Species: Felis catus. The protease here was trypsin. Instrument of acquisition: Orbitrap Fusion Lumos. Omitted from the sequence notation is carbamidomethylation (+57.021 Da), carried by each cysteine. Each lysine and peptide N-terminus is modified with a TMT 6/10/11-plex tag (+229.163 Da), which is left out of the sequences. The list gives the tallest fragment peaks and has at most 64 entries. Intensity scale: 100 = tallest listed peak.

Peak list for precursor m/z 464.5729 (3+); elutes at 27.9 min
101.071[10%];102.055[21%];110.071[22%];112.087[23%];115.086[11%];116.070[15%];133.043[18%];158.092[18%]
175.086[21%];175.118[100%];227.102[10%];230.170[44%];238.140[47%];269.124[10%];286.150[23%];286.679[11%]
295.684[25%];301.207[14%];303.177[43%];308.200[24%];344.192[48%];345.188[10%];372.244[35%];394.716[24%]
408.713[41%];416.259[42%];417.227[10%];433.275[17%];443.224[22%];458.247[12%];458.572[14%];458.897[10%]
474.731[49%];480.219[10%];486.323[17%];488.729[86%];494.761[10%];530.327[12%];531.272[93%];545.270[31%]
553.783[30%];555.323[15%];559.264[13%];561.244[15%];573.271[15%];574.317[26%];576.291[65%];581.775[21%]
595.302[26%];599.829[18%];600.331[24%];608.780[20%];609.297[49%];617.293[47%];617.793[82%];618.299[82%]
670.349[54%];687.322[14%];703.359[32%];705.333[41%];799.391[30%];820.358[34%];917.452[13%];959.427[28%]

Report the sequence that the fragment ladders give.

Taking the precursor at m/z 464.5729 with its charge of 3+, we get a neutral mass of 1390.697 Da.

The y ladder begins at 19.018 (water plus a proton) and is read from the C-terminus:
y1 175.118: +156.100 = R
y2 303.177: +128.059 = Q
y3 416.259: +113.082 = L/I
y4 576.291: +160.032 = C(+57.02)
y5 705.333: +129.042 = E
y6 820.358: +115.025 = D
Subtracting the last y ion from MH+: 571.35 = a gap that may be R + W, after taking off the terminal +229.16 (this step gives no order)

Together the steps give {571.35}DECLQR, with each open stretch written as its mass. Each L may be isoleucine.

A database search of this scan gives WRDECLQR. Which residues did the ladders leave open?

- [TMT6plex]-WR: calculated 571.343, observed 571.35
The whole peptide comes to 1390.698 Da, against 1390.697 measured.

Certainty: 0.99
Peak labels: y1 175.118 | y2 303.177 | y3 416.259 | y4 576.291 | y5 705.333 | y6 820.358 | b2²⁺ 286.679 | b3²⁺ 344.192 | b4²⁺ 408.713 | b5²⁺ 488.729 | b6²⁺ 545.270 | b7²⁺ 609.297 | y1-NH3 158.092 | y2-NH3 286.150 | y4-NH3 559.264 | y5-H2O 687.322 | b2-NH3 555.323 | b3-NH3 670.349 | b4-NH3 799.391 | b5-NH3 959.427 | b5-NH3²⁺ 480.219 | prec-H2O³⁺ 458.572 | prec-NH3³⁺ 458.897 | immonium Q 101.071 | immonium E 102.055 | immonium R-NH3 112.087 | immonium C(cam) 133.043 | tag ion 230.170